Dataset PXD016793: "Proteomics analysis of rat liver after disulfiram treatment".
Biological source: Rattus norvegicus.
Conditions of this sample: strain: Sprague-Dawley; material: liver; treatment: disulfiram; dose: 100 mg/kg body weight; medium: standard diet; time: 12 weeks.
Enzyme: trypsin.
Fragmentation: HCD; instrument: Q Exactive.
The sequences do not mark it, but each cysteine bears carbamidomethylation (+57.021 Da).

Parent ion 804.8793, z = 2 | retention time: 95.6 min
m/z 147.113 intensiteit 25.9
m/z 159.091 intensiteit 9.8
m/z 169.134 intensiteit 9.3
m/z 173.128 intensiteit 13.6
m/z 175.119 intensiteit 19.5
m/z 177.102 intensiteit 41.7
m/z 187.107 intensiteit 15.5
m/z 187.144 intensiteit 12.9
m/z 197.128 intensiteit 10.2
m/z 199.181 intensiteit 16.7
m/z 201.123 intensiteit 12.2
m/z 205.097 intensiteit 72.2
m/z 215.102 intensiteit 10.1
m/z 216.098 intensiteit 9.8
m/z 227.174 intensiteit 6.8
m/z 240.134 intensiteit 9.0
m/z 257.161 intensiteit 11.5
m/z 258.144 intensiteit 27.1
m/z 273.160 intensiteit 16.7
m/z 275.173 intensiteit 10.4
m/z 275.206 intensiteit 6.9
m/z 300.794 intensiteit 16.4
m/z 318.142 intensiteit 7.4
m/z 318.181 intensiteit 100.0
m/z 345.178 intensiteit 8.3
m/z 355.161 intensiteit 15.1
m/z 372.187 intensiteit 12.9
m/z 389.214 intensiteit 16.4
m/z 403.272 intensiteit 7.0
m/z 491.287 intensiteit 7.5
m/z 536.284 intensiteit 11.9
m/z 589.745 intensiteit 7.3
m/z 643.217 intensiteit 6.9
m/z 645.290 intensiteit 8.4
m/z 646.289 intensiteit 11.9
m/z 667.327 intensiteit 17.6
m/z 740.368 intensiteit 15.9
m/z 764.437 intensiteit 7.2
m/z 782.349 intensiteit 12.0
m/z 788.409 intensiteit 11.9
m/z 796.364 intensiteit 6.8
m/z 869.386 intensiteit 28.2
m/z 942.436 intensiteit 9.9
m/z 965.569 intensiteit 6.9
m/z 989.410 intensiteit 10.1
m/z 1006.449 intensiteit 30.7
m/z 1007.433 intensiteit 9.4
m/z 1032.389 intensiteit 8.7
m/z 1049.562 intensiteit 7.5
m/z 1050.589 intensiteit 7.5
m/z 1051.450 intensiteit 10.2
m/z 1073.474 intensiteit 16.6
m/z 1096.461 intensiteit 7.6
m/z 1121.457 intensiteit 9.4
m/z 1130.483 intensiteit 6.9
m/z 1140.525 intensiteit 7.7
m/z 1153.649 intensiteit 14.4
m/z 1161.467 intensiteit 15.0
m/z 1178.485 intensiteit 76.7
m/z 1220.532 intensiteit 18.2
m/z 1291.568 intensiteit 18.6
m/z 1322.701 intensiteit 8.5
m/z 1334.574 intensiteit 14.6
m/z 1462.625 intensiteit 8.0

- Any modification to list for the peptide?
  No modification to report.

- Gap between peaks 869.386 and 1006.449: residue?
  Observed difference: 137.063. Matching residue: histidine (H). Residue mass: 137.059.

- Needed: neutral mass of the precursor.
  Using (m/z − 1.00728) × 2, the mass is 1607.744 Da.

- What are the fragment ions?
  147.113 = y1 +K | 275.173 = y2 +Q | 389.214 = y3 +N | 536.284 = y4 +F | 667.327 = y5 +M | 782.349 = y6 +D | 869.386 = y7 +S | 1006.449 = y8 +H | 1121.457 = y9 +D | 1178.485 = y10 +G | 589.745 = y10++ | 1291.568 = y11 +I | 646.289 = y11++ | 205.097 = b2 +GF | 318.181 = b3 +L | 740.368 = b7 | 942.436 = b9 +SD | 1073.474 = b10 +M | 1220.532 = b11 +F | 1334.574 = b12 +N | 1462.625 = b13 +Q | 257.161 = y2-H2O | 258.144 = y2-NH3 | 372.187 = y3-NH3 | 989.410 = y8-NH3 | 1161.467 = y10-NH3 | 177.102 = a2 | 796.364 = parent-NH3++ | 199.181 = internal-LI-CO | 227.174 = internal-LI

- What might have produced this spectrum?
  GFLIGDHSDMFNQK
P(correct): 0.99
Runners-up: none

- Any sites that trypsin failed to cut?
  It has none.

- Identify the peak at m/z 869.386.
  What appears at m/z 869.386 is y7, namely the last 7 residues (SDMFNQK), charge 1+.

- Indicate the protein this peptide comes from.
  Glucokinase regulatory protein (Gckr, Q07071), residues 362 to 375.